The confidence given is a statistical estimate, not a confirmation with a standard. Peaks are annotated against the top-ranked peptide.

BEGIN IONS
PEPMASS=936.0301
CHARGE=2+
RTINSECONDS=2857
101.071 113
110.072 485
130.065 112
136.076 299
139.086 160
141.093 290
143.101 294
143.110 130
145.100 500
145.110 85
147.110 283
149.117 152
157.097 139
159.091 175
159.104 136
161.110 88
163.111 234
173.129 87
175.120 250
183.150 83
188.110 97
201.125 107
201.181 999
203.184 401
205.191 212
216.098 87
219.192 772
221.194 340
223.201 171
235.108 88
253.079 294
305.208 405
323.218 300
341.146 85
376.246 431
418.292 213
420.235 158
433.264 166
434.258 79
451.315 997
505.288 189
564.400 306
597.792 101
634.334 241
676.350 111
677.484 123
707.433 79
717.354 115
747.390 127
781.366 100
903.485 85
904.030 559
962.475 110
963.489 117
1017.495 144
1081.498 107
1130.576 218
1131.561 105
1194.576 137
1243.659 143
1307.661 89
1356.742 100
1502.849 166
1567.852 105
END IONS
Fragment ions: {"y1": 451.315, "precursor-CH4SO++": 904.030, "b1": 376.246, "y2": 564.400, "b3": 634.334, "b7-CH4SO": 1130.576, "b2": 505.288, "Imm-W": 159.091, "b6-CH4SO": 1017.495, "b8-CH4SO": 1243.659, "b7": 1194.576, "y3": 677.484, "b6": 1081.498, "b9-CH4SO": 1356.742, "b4": 781.366, "b8": 1307.661}
Peptide call: [iTRAQ8plex]-AEEM[Oxidation]WNLIIK[iTRAQ8plex]
Assignment confidence: 99%
Alternatives: none found
Chemical formula: C71[13C]14H139N19[15N]2O23S | Theoretical neutral mass: 1870.0484 Da | Precursor error: -1.5 ppm | Matched intensity: 29% | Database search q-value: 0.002 | Protein match: Putative troponin T, skeletal muscle isoform X3 (C7M84_015491, A0A423SQN7) | Position in protein: 169-178 | Organism: Penaeus vannamei | Observed mass: 1870.046 Da

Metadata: This one is from Penaeus vannamei. The enzyme used for digestion was trypsin. Spectra from Q Exactive HF.